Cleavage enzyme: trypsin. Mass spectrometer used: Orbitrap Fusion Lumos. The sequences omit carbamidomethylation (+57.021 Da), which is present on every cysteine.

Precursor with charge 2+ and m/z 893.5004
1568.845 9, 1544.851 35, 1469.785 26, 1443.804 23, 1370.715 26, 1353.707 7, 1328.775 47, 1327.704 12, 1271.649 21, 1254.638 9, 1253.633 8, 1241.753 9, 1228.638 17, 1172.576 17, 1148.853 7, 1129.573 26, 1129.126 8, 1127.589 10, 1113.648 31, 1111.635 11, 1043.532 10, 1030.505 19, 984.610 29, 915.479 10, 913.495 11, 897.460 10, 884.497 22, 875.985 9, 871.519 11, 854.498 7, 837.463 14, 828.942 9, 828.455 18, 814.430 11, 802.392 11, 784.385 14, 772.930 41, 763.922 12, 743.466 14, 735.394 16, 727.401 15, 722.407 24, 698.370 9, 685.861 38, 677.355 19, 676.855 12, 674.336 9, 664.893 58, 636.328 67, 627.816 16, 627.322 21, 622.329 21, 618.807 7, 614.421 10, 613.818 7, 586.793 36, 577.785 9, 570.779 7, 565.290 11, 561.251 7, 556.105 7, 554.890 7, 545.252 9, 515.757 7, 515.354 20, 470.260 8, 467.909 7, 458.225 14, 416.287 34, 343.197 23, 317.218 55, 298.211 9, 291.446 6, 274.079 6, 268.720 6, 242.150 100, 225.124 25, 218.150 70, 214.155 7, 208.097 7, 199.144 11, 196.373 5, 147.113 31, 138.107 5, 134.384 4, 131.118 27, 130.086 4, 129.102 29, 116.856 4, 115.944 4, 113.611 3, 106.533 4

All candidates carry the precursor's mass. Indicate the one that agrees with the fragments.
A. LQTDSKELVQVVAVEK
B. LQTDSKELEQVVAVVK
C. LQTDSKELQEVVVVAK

Option C: LQTDSKELQEVVVVAK.

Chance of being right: 99%
Interpreted peaks: 242.150 (b2), 218.150 (y2), 636.328 (b11²⁺), 664.893 (y12²⁺), 317.218 (y3), 1328.775 (y12), 772.930 (y14²⁺), 685.861 (b12²⁺), 586.793 (b10²⁺), 1544.851 (y14), 416.287 (y4), 1113.648 (y10), 147.113 (y1), 984.610 (y9), 129.102 (y1-H2O), 1370.715 (b12), 1469.785 (b13), 225.124 (b2-NH3), 722.407 (y13²⁺), 1443.804 (y13), 343.197 (b3), 884.497 (precursor-H2O²⁺), 627.322 (b11-H2O²⁺), 1271.649 (b11), 515.354 (y5), 677.355 (b12-H2O²⁺ iso1), 1172.576 (b10), 627.816 (b11-NH3²⁺), 735.394 (b13²⁺), 743.466 (y7), 784.385 (b7-H2O), 458.225 (b4), 763.922 (y14-H2O²⁺), 676.855 (b12-H2O²⁺), 871.519 (y8), 802.392 (b7), 199.144 (int. VV), 915.479 (b8), 1043.532 (b9), 614.421 (y6), 897.460 (b8-H2O), 1568.845 (b14), 577.785 (b10-H2O²⁺), 1254.638 (b11-H2O iso1), 545.252 (b5), 1241.753 (y11), 298.211 (int. VVV), 470.260 (int. LQEV), 1253.633 (b11-H2O), 214.155 (a2), 854.498 (y8-NH3), 130.086 (y1-NH3)